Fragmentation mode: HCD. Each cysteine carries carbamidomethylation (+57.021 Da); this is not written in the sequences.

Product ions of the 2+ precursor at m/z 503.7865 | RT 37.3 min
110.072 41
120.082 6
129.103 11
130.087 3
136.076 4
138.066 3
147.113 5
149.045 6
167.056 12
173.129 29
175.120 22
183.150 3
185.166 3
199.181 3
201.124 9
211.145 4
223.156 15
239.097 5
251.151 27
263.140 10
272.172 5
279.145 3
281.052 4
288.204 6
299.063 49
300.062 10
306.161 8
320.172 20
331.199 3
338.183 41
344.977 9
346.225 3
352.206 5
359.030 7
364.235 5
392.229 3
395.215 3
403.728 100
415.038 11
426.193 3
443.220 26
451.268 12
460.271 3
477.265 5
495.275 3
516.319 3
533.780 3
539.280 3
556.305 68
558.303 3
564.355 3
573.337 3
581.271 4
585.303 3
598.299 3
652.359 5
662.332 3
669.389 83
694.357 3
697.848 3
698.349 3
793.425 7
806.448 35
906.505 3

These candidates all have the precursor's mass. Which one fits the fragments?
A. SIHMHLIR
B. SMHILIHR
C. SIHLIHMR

(C)
Compare the matched b and y ions: 8 for A, 2 for B and 12 for C.

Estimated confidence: high
Marked peaks: 403.728 y6²⁺, 669.389 y5, 556.305 y4, 110.072 immonium H, 338.183 b3, 806.448 y6, 173.129 a2, 251.151 int IH, 443.220 y3, 175.120 y1, 320.172 b3-H2O, 223.156 int IH-CO, 451.268 b4, 201.124 b2, 306.161 y2, 364.235 int IHL, 652.359 y5-NH3, 564.355 b5, 426.193 y3-NH3, 395.215 y6-NH3²⁺, 539.280 y4-NH3, 460.271 y7²⁺, 495.275 prec-NH3²⁺